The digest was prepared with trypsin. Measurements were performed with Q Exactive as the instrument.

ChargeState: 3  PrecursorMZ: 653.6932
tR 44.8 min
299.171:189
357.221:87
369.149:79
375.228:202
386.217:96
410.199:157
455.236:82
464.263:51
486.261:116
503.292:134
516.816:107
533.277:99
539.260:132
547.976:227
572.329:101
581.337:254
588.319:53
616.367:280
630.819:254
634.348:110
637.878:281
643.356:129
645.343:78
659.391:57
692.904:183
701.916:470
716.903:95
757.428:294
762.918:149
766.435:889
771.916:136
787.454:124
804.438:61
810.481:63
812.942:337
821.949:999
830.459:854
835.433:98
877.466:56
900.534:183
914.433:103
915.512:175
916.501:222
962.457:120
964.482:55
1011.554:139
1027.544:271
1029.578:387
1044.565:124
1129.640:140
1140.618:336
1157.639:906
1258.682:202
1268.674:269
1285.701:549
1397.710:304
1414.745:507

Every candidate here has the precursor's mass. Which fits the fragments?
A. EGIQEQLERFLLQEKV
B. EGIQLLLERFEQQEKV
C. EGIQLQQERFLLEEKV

Candidate A.

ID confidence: 99%
Ion assignments: y13-17^2+ 821.949, y12^2+ 766.435, y13^2+ 830.459, y11^2+ 701.916, y12-18^2+ 757.428, y10^2+ 637.878, y5 616.367, y9^2+ 581.337, y3 375.228, int. GIQ 299.171, y11-18^2+ 692.904, y15^2+ 915.512, b4-18 410.199, y4 503.292, y4-17 486.261, y8^2+ 516.816, y9-18^2+ 572.329, b9-18^2+ 533.277